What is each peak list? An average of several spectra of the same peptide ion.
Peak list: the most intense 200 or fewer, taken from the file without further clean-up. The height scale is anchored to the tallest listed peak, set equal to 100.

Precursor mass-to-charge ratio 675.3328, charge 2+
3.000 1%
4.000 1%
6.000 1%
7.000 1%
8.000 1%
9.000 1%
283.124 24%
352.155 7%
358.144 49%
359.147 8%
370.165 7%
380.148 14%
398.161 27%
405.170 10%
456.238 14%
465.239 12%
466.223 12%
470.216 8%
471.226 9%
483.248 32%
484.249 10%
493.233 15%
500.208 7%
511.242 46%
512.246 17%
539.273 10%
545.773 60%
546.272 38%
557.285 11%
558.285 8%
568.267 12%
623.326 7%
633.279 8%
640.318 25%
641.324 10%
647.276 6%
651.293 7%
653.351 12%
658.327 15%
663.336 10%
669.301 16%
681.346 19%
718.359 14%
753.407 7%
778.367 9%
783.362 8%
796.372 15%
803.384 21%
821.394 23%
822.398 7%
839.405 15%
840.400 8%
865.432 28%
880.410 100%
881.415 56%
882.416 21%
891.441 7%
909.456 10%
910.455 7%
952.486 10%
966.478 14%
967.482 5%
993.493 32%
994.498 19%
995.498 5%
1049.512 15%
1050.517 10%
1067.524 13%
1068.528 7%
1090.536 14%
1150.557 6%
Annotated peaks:
* 511.242 = b6
* 483.248 = a6
* 398.161 = b5
* 283.124 = y2
* 821.394 = y8-H2O
* 681.346 = b8
* 512.246 = b6 iso1
* 669.301 = y6
* 839.405 = y8
* 493.233 = b6-H2O
* 796.372 = b9
* 1049.512 = b12-H2O
* 966.478 = b11
* 380.148 = b5-H2O
* 1067.524 = b12
* 653.351 = a8
* 568.267 = b7
* 909.456 = b10
* 663.336 = b8-H2O
* 1050.517 = b12-H2O iso1
* 952.486 = y9
* 484.249 = a6 iso1
* 778.367 = b9-H2O
* 840.400 = y8 iso1
* 651.293 = y6-H2O
* 910.455 = b10 iso1
* 891.441 = b10-H2O
* 1068.528 = b12 iso1
* 370.165 = a5
* 822.398 = y8-H2O iso1
* 1150.557 = b13-H2O
* 967.482 = b11 iso1
Likeliest peptide: GDGPAIGIDLGTTY (confidence 0.99)
Mods: none | Formula: C59H92N14O22 | Calculated mass: 1348.6511 Da | Matched intensity: 40% | Bonds covered: 8 of 13 | Order not fixed by the main ion series: G1-A5, T13-Y14

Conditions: Organism of origin: Zea mays. Tandem mass spectra were obtained by CID.